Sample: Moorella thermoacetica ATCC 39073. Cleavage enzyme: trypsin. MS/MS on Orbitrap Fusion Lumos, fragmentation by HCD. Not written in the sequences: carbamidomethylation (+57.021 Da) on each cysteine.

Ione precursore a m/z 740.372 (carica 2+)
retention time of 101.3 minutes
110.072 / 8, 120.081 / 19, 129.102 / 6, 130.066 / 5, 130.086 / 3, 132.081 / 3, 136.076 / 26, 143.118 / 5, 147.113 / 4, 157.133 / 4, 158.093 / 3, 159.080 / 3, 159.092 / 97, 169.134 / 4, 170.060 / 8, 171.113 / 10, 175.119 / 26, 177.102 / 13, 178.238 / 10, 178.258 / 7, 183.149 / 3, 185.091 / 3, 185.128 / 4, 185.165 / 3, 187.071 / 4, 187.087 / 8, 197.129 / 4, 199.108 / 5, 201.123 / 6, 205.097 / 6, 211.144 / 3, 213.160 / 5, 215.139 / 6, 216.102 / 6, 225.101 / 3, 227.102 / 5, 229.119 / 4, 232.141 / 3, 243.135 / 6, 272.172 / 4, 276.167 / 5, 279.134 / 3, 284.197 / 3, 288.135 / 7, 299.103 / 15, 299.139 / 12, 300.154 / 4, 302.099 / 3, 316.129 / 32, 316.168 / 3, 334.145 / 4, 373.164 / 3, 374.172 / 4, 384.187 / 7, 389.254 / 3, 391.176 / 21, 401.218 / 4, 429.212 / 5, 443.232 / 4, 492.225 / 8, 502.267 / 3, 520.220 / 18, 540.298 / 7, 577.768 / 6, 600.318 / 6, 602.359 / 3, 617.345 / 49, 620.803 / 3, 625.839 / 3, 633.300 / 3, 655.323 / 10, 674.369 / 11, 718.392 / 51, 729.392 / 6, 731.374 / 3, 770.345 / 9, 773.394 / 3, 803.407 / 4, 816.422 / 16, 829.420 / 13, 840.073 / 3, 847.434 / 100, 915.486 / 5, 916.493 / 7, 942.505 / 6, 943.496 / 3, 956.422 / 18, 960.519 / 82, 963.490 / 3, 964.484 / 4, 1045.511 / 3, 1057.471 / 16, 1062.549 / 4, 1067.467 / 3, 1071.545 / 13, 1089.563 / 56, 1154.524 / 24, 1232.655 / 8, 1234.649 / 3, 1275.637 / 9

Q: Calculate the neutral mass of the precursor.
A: 1478.729 Da, from (m/z − 1.00728) × 2.

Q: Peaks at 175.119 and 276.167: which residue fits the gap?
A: Gap: 101.048 | Match: threonine (T) | Residue mass: 101.048

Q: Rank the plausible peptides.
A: GFWEIETPMLTR
Reliability: 99%

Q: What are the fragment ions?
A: 120.081 (Imm-F) | 158.093 (y1-NH3) | 159.092 (Imm-W) | 171.113 (int TP-CO) | 175.119 (y1) | 177.102 (a2) | 187.087 (b2-H2O) | 197.129 (int LT-H2O) | 199.108 (int TP) | 205.097 (b2) | 215.139 (int LT) | 243.135 (int EI) | 276.167 (y2) | 288.135 (int WE-CO) | 316.129 (int WE) | 373.164 (b3-H2O) | 389.254 (y3) | 391.176 (b3) | 429.212 (int WEI) | 443.232 (int TPML) | 492.225 (a4) | 520.220 (b4) | 600.318 (y5-NH3) | 617.345 (y5) | 633.300 (b5) | 718.392 (y6) | 829.420 (y7-H2O) | 847.434 (y7) | 942.505 (y8-H2O) | 943.496 (y8-NH3) | 960.519 (y8) | 1071.545 (y9-H2O) | 1089.563 (y9) | 1275.637 (y10)
Likely co-fragmented peptide: YYPTWDDAFFR (2+, m/z 740.83): 655.323 (y5) | 770.345 (y6) | 956.422 (y7) | 1057.471 (y8) | 1154.524 (y9)